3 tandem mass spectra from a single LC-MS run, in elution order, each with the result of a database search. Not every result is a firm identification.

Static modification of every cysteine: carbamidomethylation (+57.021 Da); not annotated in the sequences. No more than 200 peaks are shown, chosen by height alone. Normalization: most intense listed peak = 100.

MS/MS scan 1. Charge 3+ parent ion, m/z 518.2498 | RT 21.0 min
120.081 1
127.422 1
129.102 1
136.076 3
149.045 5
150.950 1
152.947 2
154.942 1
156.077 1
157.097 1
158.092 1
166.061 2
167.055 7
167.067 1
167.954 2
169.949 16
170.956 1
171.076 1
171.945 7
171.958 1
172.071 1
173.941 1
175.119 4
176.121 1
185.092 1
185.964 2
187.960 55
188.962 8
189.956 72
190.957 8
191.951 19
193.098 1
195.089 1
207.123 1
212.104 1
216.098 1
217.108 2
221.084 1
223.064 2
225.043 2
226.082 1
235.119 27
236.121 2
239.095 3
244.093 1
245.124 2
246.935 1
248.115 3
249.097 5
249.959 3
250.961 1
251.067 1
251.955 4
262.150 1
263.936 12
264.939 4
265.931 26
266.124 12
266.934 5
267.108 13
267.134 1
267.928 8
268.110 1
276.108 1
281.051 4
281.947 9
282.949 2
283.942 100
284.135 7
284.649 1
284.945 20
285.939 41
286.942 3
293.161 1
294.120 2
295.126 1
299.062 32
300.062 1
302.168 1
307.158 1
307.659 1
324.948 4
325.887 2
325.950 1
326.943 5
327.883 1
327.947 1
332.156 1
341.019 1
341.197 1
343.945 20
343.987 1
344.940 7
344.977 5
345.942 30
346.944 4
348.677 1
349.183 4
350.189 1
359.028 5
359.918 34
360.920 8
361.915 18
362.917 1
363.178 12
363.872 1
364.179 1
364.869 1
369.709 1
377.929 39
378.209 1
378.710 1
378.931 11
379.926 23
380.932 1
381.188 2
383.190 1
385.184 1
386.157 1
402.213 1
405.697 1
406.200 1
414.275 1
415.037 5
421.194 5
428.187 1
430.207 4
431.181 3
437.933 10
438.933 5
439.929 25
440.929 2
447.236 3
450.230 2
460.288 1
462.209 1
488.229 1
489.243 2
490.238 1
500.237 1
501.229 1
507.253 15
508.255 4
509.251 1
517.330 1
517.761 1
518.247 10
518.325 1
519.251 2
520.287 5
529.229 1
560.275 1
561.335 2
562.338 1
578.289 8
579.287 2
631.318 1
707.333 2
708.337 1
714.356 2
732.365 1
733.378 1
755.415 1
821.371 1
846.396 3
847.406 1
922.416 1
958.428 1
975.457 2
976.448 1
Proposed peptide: KGFNPSTNEAGTSSR
P(correct): 90%
Mods: none | Calculated mass: 1551.7277 Da | Cleavages seen: 10 of 14 | Source protein: SusC/RagA family TonB-linked outer membrane protein (GCM10007049_36030, A0A918QAR9) | Location: 1034-1048
Ion assignments:
imm. F	120.081
y1-NH3	158.092
y1	175.119
y1+i	176.121
y4-NH3²⁺	217.108
y2-NH3	245.124
y2	262.150
b6-H2O²⁺	307.158
b6-H2O²⁺+i	307.659
y3-NH3	332.156
y3	349.183
y3+i	350.189
b4-NH3	430.207
b4	447.236
y4	450.230
b9²⁺	488.229
y5-H2O	489.243
y5	507.253
y5+i	508.255
precursor³⁺	518.247
y6-H2O	560.275
y6	578.289
y6+i	579.287
b6	631.318
y7	707.333
y7+i	708.337
b7-H2O	714.356
b7	732.365
y8	821.371
y9	922.416
b9-NH3	958.428
b9	975.457

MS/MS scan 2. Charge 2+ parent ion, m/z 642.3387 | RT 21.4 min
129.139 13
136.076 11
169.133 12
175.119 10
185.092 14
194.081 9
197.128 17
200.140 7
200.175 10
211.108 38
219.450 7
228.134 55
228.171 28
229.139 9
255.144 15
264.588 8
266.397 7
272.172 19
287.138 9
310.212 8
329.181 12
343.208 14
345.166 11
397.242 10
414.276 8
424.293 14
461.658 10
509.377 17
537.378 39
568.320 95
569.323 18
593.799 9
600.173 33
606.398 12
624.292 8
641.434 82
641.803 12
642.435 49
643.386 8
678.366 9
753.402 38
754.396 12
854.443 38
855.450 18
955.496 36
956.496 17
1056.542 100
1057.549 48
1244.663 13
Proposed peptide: VQTTTGQPGAAPR
P(correct): 99%
Mods: none | Calculated mass: 1282.6630 Da | Cleavages seen: 8 of 12 | Source protein: SusC/RagA family TonB-linked outer membrane protein (GCM10007049_33560, A0A918UVQ2) | Location: 154-166
Ion assignments:
y1	175.119
a2	200.140
b2-NH3	211.108
b2	228.134
b2+i	229.139
y2-NH3	255.144
y2	272.172
b3	329.181
y3	343.208
y6	568.320
y6+i	569.323
y8	753.402
y9	854.443
y9+i	855.450
y10	955.496
y10+i	956.496
y11	1056.542
y11+i	1057.549

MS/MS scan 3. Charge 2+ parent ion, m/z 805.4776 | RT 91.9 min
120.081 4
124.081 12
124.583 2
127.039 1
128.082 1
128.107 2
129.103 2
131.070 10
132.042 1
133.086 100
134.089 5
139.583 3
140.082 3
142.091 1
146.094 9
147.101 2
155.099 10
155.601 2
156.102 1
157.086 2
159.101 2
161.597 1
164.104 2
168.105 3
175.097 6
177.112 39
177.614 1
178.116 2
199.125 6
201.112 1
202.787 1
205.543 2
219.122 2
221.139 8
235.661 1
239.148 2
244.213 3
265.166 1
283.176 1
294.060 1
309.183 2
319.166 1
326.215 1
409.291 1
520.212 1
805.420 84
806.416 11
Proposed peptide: no peptide assigned

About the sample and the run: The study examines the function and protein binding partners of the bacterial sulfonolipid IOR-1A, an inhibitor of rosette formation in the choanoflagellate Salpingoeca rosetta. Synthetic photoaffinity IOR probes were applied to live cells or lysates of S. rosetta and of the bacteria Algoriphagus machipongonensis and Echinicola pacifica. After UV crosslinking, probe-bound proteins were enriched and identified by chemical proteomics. Digestion of the proteins employed trypsin.